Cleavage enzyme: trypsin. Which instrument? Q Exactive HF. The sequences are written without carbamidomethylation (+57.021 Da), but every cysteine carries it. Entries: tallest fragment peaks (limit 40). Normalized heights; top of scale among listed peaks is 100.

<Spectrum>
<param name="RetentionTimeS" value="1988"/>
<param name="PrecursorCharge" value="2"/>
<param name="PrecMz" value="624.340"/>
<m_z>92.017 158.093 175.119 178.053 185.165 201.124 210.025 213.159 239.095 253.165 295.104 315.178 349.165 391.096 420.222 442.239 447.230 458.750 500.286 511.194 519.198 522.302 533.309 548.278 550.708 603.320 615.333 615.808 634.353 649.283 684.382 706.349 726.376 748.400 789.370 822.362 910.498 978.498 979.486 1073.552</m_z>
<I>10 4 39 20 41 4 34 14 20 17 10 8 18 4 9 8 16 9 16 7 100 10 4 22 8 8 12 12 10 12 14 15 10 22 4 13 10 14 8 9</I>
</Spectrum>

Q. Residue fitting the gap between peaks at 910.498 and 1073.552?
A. It works out to 163.054, which fits tyrosine (Y) (residue mass 163.063).

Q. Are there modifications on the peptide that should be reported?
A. No, nothing to report.

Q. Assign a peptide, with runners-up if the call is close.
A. IRTEPEIAYR - firm, 99%

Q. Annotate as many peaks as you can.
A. 175.119: y1, 522.302: y4, 748.400: y6, 978.498: y8, 500.286: b4, 726.376: b6, 910.498: b8, 1073.552: b9, 158.093: y1-NH3, 253.165: b2-NH3, 615.333: precursor-H2O 2+

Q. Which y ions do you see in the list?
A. y1, y4, y6 and y8.

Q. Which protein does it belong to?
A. Phycobiliprotein ApcE (apcE, Q55544), residues 700 to 709.

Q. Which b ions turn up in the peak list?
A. b4, b6, b8 and b9.